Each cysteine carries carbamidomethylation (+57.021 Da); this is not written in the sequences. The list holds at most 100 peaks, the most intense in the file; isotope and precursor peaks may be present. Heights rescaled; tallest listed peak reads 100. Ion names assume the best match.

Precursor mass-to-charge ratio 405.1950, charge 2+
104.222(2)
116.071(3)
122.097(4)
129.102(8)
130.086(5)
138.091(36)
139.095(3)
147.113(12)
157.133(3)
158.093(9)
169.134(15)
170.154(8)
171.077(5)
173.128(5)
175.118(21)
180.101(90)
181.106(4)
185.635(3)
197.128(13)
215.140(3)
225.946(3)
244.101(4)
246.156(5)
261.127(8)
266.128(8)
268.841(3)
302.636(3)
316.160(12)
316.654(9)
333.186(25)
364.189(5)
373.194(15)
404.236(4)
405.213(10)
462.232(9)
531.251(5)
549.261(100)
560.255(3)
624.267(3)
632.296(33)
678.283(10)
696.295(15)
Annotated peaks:
* 175.118 = y1+
* 246.156 = y2+
* 333.186 = y3+
* 462.232 = y4+
* 549.261 = y5+
* 696.295 = y6+
* 261.127 = b2+
* 158.093 = y1-NH3+
* 316.160 = y3-NH3+
* 531.251 = y5-H2O+
* 266.128 = y5-H2O++
* 632.296 = y6-CH4SO+
* 678.283 = y6-H2O+
* 197.128 = b2-CH4SO+
* 373.194 = parent-CH4SO++
Ranking:
  LM[Oxidation]SESAR: 99%
Modifications: oxidation on M2; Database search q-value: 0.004; Order not shown by the fragments: none

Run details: Protease used: trypsin. The instrument in this experiment was Q Exactive. Where isotope peaks gave a fragment's charge, it was converted to its singly charged m/z.